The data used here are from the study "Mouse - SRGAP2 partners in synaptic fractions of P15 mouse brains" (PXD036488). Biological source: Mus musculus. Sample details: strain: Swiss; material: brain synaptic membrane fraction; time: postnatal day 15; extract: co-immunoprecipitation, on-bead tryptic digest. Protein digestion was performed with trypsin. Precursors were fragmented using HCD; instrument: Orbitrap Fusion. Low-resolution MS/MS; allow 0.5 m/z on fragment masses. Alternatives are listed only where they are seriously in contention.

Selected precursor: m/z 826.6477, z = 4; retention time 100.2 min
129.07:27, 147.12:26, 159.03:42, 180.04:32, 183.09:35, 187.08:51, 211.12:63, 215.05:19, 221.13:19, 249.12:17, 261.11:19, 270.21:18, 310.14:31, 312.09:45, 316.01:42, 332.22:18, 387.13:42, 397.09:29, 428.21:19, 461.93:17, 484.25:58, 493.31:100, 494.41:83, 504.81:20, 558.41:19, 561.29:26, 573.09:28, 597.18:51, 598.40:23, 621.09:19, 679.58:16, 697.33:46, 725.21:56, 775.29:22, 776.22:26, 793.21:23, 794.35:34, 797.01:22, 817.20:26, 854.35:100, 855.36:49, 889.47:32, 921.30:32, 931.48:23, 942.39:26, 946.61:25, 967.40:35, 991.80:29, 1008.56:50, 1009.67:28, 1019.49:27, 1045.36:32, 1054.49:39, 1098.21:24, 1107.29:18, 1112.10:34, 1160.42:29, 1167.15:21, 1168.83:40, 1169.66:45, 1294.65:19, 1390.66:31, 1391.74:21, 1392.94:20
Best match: DAEAWFNEKSKELTTEIDNNIEQISSYK picked at isotope +1
How sure: fair
Runners-up: DAEAWFNEKSKELTTEIDNN[Deamidated]IEQISSYK [speculative]; DAEAWFN[Deamidated]EKSKELTTEIDNNIEQISSYK [speculative]; DAEAWFNEKSKELTTEIDN[Deamidated]NIEQISSYK [speculative]
Organism: Homo sapiens
Fragment matches, assuming the first:
mz,ion
147.12,y1
310.14,y2
397.09,y3
484.25,y4
597.18,y5
725.21,y6
854.35,y7
967.40,y8
187.08,b2
316.01,b3
387.13,b4
573.09,b5
1054.49,b18 2+
1168.83,b20 2+
129.07,y1-H2O
1160.42,b10-H2O
931.48,b16-H2O 2+
817.20,b7-NH3 or b21 3+
159.03,imm W
855.36,y7 isotope